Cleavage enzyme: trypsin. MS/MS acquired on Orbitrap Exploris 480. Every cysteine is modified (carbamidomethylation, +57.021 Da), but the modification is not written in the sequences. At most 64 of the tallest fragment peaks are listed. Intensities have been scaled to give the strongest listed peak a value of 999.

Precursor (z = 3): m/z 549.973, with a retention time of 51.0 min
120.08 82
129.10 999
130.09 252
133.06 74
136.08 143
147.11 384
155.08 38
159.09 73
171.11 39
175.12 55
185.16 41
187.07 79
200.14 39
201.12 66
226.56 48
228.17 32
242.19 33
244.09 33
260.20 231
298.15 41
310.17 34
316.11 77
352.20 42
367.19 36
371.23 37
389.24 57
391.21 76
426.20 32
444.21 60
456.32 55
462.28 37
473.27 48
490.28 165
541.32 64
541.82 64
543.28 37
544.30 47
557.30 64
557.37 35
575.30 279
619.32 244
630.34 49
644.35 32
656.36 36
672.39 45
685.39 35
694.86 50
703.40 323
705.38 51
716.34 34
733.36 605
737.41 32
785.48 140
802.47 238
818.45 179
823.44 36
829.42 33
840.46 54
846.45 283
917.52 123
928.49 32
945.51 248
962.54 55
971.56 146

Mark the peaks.
120.08 is immonium F | 129.10 is y1-H2O | 130.09 is y1-NH3 | 147.11 is y1 | 187.07 is int(GE) | 228.17 is int(VK) | 242.19 is y2-H2O | 244.09 is int(EN) | 260.20 is y2 | 310.17 is b5++ | 316.11 is int(GEE) | 352.20 is y6++ | 367.19 is b6++ | 371.23 is y3-H2O | 389.24 is y3 | 391.21 is b3 | 444.21 is int(KGEE) | 462.28 is a4 | 490.28 is b4 | 544.30 is p-NH3+++ | 557.30 is y5-H2O | 575.30 is y5 | 619.32 is b5 | 630.34 is b11++ | 685.39 is y6-H2O | 694.86 is b12++ | 703.40 is y6 | 716.34 is b6-NH3 | 733.36 is b6 | 802.47 is y7 | 818.45 is a7 | 829.42 is b7-NH3 | 846.45 is b7 | 917.52 is a8 | 928.49 is b8-NH3 | 945.51 is b8

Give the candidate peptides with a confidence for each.
RSFVENIVKGEELK (confidence 0.99)

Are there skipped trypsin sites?
2, located after R1 and K9.